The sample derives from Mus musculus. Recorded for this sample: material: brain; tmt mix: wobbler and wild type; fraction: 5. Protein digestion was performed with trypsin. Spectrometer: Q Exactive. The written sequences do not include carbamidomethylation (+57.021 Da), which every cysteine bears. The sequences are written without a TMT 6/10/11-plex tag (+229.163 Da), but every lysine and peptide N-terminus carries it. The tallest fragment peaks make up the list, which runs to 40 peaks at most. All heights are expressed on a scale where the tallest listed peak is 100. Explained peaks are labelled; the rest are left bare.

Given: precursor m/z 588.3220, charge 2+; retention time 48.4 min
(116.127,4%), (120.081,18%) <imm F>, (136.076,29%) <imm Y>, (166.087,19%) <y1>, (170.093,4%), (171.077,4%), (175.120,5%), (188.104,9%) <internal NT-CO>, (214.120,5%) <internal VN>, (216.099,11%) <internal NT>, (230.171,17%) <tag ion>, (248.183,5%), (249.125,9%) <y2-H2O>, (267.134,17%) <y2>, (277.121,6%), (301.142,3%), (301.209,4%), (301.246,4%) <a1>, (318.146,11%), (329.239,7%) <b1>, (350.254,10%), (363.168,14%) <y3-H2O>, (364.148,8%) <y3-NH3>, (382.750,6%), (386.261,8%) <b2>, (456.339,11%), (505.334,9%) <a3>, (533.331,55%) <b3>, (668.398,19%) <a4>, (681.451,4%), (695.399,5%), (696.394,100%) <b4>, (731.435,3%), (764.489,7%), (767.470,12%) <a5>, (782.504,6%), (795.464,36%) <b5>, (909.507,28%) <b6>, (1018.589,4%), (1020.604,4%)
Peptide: VGFYVNTF
Assignment confidence: high, 99%
Precursor mass error: +5.9 ppm
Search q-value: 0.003
Neutral mass: 1174.629 Da